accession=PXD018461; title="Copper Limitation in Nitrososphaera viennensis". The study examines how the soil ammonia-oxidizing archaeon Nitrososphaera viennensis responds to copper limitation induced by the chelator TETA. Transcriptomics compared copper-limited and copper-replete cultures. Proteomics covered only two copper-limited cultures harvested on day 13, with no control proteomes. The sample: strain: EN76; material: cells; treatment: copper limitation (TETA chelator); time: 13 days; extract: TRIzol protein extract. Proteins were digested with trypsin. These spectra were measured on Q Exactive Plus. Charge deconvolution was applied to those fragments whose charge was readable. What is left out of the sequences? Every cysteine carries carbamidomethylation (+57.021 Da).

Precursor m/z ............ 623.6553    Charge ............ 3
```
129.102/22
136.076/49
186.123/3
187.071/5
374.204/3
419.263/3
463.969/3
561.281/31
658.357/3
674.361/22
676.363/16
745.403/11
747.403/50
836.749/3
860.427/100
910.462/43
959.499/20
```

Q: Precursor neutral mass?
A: First m/z − 1.00728, then × 3: 1867.944 Da.

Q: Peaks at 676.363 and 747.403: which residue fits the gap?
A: Gap 71.040: alanine (A), residue mass 71.037.

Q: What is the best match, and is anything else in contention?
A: ARFDAIADVYAEQSGKK 99%

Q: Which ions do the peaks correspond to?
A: 129.102 [y(1)-H2O] | 136.076 [Y immonium] | 186.123 [int GK] | 187.071 [int DA] | 374.204 [y(7)^2] | 419.263 [y(4)] | 561.281 [b(5)] | 658.357 [y(6)-H2O] | 674.361 [b(6)] | 676.363 [y(6)] | 745.403 [b(7)] | 747.403 [y(7)] | 860.427 [b(8)] | 910.462 [y(8)] | 959.499 [b(9)]

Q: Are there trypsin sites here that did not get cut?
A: Missed cleavages: 2; C-terminal to R2 and K16.